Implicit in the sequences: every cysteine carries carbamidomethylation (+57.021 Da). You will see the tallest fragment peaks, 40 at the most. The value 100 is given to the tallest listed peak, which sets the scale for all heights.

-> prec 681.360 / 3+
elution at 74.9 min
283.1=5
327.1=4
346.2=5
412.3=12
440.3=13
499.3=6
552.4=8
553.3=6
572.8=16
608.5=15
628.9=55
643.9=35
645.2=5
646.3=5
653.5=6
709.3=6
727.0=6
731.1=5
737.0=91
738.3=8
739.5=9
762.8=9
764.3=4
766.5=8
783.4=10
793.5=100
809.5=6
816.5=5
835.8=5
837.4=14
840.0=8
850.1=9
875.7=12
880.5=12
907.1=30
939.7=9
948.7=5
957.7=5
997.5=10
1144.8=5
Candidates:
  QTNIIWAAFCAGHLIAQK: 0.50
  QTNIIWAAFCAGHIIAQK: 0.50
Mass alone cannot separate the I and L versions.
Observed mass: 2041.058 Da
Labelled peaks, assuming the first:
y14^2	793.5
y13^2	737.0
y12^2	643.9
y16^2	907.1
y10^2	572.8
y11^2	608.5
y8	837.4
b4-17	440.3
b16-18^2	875.7
b8-18	880.5
b14-18^2	783.4
y9	997.5
b17-18^2	939.7
y15^2	850.1
y7	766.5
b5-18	552.4
b15-18^2	840.0
b6-18	738.3
y9^2	499.3
y6	709.3
b7-18	809.5
b13-18^2	727.0
y17^2	957.7
y3	346.2
b3-17	327.1

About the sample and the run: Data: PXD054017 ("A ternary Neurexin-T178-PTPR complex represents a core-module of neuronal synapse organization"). The study's record names Mus musculus and Rattus norvegicus. Sample conditions: material: brain membrane fraction; treatment: affinity purification with anti-GBRG2; method: Orbitrap Elite, CID top10. The digestion used trypsin. Expect fragment mass errors of up to 0.5 m/z.